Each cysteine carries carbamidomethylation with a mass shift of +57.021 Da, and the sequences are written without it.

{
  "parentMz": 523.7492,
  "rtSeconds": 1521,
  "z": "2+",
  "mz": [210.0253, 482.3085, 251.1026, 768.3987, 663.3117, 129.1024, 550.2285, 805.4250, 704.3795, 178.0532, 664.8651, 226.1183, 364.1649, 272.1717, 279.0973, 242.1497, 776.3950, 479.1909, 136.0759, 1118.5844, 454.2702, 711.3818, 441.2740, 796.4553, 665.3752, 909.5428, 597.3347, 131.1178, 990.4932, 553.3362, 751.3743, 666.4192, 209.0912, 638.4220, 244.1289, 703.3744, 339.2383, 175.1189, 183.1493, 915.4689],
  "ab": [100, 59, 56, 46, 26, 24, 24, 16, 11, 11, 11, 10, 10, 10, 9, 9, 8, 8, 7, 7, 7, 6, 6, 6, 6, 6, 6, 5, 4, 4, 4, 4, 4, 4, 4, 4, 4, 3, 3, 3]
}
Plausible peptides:
1. DYGNDPLPR - 99%
Calculated monoisotopic mass: 1045.4829 Da; Precursor mass error: +0.9 ppm; Bonds covered: 6 of 8; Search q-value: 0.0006; Order not fixed by the main ion series: D1-Y2, P6-L7
Interpreted peaks:
175.1189,y1
272.1717,y2
482.3085,y4
597.3347,y5
711.3818,y6
768.3987,y7
279.0973,b2
751.3743,y7-NH3
251.1026,a2
136.0759,immonium Y

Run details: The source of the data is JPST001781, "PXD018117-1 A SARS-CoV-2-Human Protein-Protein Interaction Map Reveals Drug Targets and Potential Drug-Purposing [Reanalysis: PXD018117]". Digestion protease: trypsin. Acquisition was done on Q Exactive Plus.